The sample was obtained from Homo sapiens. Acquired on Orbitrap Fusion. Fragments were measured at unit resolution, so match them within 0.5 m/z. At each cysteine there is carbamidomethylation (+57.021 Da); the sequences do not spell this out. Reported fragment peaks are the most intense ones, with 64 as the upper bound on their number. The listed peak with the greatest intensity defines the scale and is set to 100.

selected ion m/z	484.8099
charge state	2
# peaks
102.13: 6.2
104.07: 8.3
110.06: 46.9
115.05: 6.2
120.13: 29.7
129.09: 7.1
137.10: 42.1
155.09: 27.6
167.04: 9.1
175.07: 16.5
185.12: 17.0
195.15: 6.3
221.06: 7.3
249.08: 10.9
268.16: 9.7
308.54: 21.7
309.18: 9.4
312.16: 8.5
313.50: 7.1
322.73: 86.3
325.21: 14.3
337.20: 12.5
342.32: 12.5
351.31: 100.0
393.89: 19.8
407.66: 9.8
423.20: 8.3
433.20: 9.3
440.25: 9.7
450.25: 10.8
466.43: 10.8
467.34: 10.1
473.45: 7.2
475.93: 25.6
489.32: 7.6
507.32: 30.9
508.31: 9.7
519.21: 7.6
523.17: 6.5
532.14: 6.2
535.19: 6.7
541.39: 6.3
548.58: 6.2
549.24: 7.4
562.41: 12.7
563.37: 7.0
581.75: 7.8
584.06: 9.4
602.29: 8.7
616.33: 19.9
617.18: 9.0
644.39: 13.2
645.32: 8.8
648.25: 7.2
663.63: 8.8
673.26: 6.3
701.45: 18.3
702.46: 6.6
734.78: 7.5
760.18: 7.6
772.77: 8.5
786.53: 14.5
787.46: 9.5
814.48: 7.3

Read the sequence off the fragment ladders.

Precursor m/z = 484.8099, charge = 2+, neutral mass = 967.605 Da.

The y series goes from the C-terminus, and its starting value is water plus a proton (19.018):
y? 155.09: +136.07 = an unresolved gap
y? 268.16: +113.07 = L/I
y? 325.21: +57.05 = G
y? 519.21: +194.00 = possibly G + H, or P + P (order not shown)
Remaining mass between the last y ion and MH+: 449.40 = an unresolved gap

Reading the b ions from the N-terminus, with a proton (1.007) as the start:
b? 337.20: +336.19 = an unresolved gap
b? 450.25: +113.05 = L/I
b? 507.32: +57.07 = G
b? 644.39: +137.07 = H
b? 701.45: +57.06 = G
b? 814.48: +113.03 = L/I
How far from the last b ion to MH+ minus water? 136.12 = an unresolved gap

What the steps support is (336.19 Da)LGHGL(136.07 Da); they leave the rest open. L = Leu or Ile.

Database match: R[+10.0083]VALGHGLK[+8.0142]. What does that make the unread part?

Gap 336.19 -> R[+10.0083]VA (336.215)
Gap 136.07 -> K[+8.0142] (136.109)
Peptide mass: 967.605 Da (calculated).

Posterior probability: 99%
Fragment annotation: 110.06 (imm. H); 137.10 (y1-H2O); 155.09 (y1); 249.08 (b2-NH3); 268.16 (y2); 309.18 (a3); 322.73 (b6++); 325.21 (y3); 337.20 (b3); 351.31 (b7++); 433.20 (b4-NH3); 450.25 (b4); 475.93 (p-H2O++); 489.32 (b5-H2O); 507.32 (b5); 508.31 (b5 iso1); 519.21 (y5); 616.33 (a6); 644.39 (b6); 701.45 (b7); 702.46 (b7 iso1); 814.48 (b8)